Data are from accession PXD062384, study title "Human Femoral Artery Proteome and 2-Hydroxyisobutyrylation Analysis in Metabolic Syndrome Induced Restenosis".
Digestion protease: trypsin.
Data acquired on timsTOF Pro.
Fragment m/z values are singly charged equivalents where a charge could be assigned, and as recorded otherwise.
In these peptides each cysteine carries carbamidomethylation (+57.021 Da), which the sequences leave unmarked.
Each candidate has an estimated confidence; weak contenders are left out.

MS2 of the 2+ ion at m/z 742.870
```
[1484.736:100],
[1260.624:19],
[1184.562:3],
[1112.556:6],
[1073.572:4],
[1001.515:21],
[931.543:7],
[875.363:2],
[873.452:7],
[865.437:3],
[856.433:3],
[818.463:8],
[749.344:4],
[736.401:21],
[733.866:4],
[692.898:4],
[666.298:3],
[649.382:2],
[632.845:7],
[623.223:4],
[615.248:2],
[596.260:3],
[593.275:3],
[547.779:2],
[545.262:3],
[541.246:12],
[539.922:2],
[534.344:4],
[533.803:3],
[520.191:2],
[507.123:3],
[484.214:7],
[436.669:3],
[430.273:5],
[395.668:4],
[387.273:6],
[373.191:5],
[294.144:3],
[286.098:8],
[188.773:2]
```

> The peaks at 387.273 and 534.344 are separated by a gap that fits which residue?
Here the gap is 147.071, a match for phenylalanine (F) with its residue mass of 147.068.

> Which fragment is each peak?
y3 +IVR at 387.27, y4 +F at 534.34, y6 +SD at 736.40, y7 +H at 873.45, y9 +GA at 1001.52, y11 +MQ at 1260.62, b4 at 484.21, b5 +G at 541.25, b7 +AH at 749.34, y7-NH3 at 856.43, y10-NH3 at 1112.56, precursor-H2O^2 at 733.87, precursor at 1484.74, internal IMQ at 373.19

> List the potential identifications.
[-17.0265]-QIMQGAHSDFIVR (99%)

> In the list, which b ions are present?
b4, b5 and b7.